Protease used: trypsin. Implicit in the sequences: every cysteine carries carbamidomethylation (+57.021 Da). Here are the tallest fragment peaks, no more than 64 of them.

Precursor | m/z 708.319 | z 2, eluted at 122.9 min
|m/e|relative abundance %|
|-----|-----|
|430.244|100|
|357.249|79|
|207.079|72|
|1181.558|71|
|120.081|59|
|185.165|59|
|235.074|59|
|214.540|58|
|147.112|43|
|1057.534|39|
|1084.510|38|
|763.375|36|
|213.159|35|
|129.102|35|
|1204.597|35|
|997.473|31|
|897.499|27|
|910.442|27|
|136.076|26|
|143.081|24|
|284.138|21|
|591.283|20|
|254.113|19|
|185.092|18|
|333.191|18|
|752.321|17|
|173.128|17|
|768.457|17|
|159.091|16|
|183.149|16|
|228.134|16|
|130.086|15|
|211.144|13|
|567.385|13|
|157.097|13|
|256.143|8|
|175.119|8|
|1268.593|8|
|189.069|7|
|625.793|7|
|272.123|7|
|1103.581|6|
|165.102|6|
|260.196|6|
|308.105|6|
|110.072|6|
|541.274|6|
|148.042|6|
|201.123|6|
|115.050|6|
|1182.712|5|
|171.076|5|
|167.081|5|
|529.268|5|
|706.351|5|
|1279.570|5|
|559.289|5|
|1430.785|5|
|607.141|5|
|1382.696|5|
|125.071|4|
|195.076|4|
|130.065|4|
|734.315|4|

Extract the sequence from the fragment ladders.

Precursor at m/z 708.319 and 2+, hence neutral mass 1414.623 Da.

For the y series, read from the C-terminus and start from water plus a proton (19.018):
y1 147.112: +128.094 = K
y2 333.191: +186.079 = W
y3 430.244: +97.053 = P
y4 559.289: +129.045 = E
y5 706.351: +147.062 = F
y6 763.375: +57.024 = G
y7 910.442: +147.067 = F
y8 997.473: +87.031 = S
y9 1084.510: +87.037 = S
y10 1181.558: +97.048 = P
y11 1268.593: +87.035 = S
Delta (MH+ - last y): 147.04 = M(+15.99)

Assigned peptide M(ox)SPSSFGFEPWK, theoretical mass 1414.623 Da.

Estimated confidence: near certain, 99%
Matched peaks:
| m/z | ion |
|---|---|
| 120.08 | immonium F |
| 129.10 | y1-H2O |
| 130.09 | y1-NH3 |
| 147.11 | y1 |
| 157.10 | SP-CO internal |
| 159.09 | immonium W |
| 167.08 | SP-H2O internal |
| 171.08 | b2-CH4SO |
| 185.09 | SP internal |
| 207.08 | a2 |
| 235.07 | b2 |
| 254.11 | SPS-H2O internal |
| 256.14 | PW-CO internal |
| 272.12 | SPS internal |
| 284.14 | PW internal |
| 333.19 | y2 |
| 430.24 | y3 |
| 541.27 | y4-H2O |
| 559.29 | y4 |
| 591.28 | y10(2+) |
| 625.79 | y11-H2O(2+) |
| 706.35 | y5 |
| 763.38 | y6 |
| 910.44 | y7 |
| 997.47 | y8 |
| 1084.51 | y9 |
| 1181.56 | y10 |
| 1268.59 | y11 |
Likely co-fragmented peptide: VLFCESNPIPIK, 2+, precursor 708.88. Ions: b2 213.16, y2 260.20, y3 357.25, y5 567.39, y7 768.46, y8 897.50, y9 1057.53, y10 1204.60